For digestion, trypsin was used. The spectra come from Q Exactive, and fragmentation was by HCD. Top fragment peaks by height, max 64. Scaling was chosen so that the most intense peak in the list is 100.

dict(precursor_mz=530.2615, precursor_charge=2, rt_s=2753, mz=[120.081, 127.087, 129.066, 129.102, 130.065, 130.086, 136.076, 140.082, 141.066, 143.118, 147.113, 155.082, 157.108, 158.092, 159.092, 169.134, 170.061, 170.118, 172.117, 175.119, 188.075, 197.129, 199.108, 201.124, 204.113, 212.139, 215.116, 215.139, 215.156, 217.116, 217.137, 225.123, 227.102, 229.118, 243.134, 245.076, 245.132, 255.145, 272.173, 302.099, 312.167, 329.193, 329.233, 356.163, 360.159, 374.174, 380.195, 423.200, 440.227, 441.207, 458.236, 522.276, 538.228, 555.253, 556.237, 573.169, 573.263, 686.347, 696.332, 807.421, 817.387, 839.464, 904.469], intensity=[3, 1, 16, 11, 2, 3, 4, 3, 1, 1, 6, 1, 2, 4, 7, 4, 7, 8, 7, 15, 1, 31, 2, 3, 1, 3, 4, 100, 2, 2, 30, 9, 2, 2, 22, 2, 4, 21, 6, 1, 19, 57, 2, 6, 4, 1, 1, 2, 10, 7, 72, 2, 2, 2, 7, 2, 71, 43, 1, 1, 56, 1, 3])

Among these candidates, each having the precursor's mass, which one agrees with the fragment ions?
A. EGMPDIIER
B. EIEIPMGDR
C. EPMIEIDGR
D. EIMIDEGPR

EIMIDEGPR, labeled D.

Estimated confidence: near certain
Labelled peaks: y_1 (175.119); y_2 (272.173); y_3 (329.193); y_4 (458.236); y_5 (573.263); y_6 (686.347); y_7 (817.387); b_2 (243.134); b_3 (374.174); y_1-H2O (157.108); y_1-NH3 (158.092); y_2-NH3 (255.145); y_3-NH3 (312.167); y_4-H2O (440.227); y_4-NH3 (441.207); y_5-H2O (555.253); y_5-NH3 (556.237); b_2-H2O (225.123); b_3-H2O (356.163); a_2 (215.139); internal GP-CO (127.087); internal GP (155.082); internal ID-CO (201.124); internal IM-CO (217.137); internal ID (229.118); internal DE (245.076); internal IM (245.132); internal DEG (302.099); internal MID (360.159)